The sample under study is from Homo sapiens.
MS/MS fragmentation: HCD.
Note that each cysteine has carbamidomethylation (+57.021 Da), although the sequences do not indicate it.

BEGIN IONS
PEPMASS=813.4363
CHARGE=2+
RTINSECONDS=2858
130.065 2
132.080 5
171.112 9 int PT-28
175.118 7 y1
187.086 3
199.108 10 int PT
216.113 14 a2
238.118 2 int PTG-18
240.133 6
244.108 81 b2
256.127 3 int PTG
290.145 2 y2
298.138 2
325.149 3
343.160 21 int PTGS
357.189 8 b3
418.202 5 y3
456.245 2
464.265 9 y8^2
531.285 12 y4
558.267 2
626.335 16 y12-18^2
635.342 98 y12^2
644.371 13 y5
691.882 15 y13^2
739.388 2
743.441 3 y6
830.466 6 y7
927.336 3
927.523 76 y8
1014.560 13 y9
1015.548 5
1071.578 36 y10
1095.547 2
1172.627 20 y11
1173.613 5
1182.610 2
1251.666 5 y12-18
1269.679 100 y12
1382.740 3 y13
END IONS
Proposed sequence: GWLPTGSPSVILQDR
Confidence: almost certain
Alternatives: nothing close
Modified residues: none
Monoisotopic mass: 1624.8573 Da
Error: +0.5 ppm
Explained intensity: 93%
Backbone bonds with an ion: 13 of 14
Protein: Cyclic AMP-responsive element-binding protein 3 (CREB3, O43889)
Protein positions: 354-368
Precursor neutral mass: 1624.858 Da
Order not shown by the fragments: G1-W2